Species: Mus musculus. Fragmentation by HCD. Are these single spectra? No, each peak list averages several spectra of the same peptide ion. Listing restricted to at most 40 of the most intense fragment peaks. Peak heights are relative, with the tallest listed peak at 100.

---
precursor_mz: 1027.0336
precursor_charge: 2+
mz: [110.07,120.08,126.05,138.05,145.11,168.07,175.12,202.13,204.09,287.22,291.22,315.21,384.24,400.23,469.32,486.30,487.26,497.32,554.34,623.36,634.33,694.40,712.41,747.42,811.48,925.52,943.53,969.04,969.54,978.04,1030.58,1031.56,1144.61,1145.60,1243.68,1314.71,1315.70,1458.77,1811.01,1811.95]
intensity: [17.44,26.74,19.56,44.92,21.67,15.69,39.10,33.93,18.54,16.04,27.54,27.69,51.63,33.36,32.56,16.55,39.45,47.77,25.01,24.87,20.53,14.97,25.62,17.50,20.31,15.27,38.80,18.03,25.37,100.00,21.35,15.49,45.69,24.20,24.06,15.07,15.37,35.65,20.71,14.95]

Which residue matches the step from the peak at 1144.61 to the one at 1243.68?
Observed difference: 99.07. Matching residue: valine (V). Residue mass: 99.07.

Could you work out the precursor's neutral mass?
Subtract 1.00728 from the m/z and multiply the result by 2: 2052.053 Da.

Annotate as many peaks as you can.
175.12 y1 +R | 400.23 y4 +PAG | 487.26 y5 +S | 634.33 y6 +F | 747.42 y7 +L | 943.53 y9 +PV | 1144.61 y11 +NS | 1243.68 y12 +V | 1314.71 y13 +A | 1458.77 y15 +GS | 202.13 b1 +(itraq4)-G | 315.21 b2 +L | 384.24 b3-H3PO4 | 497.32 b4-H3PO4 | 554.34 b5-H3PO4 | 712.41 b7-H3PO4 | 811.48 b8-H3PO4 | 925.52 b9-H3PO4 | 287.22 a2 | 978.04 prec-H3PO4^2+ | 120.08 F immonium | 145.11 cleaved tag | 1145.60 y11 isotope | 1315.70 y13 isotope

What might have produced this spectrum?
(itraq4)-GLS(ph)LGSAVNSPVLFSPAGR
Certainty: firm
Alternatives: n/a

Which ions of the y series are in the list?
y1, y4, y5, y6, y7, y9, y11, y12, y13 and y15.

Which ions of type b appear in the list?
b1 and b2.